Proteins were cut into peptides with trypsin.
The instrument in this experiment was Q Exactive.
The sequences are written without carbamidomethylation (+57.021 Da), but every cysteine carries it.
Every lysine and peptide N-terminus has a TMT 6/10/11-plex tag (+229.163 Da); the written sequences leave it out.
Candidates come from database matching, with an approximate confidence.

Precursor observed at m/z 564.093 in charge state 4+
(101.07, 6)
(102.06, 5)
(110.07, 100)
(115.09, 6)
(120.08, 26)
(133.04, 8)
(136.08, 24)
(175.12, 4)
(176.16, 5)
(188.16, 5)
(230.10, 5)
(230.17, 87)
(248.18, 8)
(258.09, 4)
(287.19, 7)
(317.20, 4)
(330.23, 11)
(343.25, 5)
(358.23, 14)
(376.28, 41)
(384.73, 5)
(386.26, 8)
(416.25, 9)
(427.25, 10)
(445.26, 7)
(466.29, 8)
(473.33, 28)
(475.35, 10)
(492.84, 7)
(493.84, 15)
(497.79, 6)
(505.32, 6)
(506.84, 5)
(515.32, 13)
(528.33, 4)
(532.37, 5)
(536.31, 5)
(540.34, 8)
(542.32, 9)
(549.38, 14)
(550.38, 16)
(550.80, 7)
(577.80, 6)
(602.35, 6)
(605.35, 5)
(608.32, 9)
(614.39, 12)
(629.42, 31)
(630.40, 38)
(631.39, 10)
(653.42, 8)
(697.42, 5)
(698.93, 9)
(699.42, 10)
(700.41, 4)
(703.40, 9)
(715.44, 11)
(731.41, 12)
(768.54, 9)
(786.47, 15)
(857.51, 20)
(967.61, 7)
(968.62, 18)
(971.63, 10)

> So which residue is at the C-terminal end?
That is lysine (K).

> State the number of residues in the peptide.
14 residues in total.

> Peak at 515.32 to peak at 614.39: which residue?
The match is valine (V): gap 99.07, residue mass 99.07.

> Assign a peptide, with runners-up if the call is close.
1. WVVTAAHCIKPGVK, firm, 99%

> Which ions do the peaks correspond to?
{"110.07": "H immonium", "133.04": "C(cam) immonium", "230.17": "tag ion", "376.28": "y1", "416.25": "b1", "466.29": "y8 3+", "475.35": "y2", "493.84": "y5 2+", "497.79": "b7 2+", "515.32": "b2", "532.37": "y3", "542.32": "b10 3+", "550.38": "y6 2+", "577.80": "b8 2+", "614.39": "b3", "629.42": "y4", "630.40": "y7 2+", "697.42": "b4-H2O", "698.93": "y8 2+", "715.44": "b4", "786.47": "b5", "857.51": "b6"}

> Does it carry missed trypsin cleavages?
The peptide contains none.

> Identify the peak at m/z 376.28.
The peak at m/z 376.28 is y1: the last residue (K), charge 1+.

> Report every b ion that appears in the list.
b1, b2, b3, b4, b5, b6, b7, b8 and b10.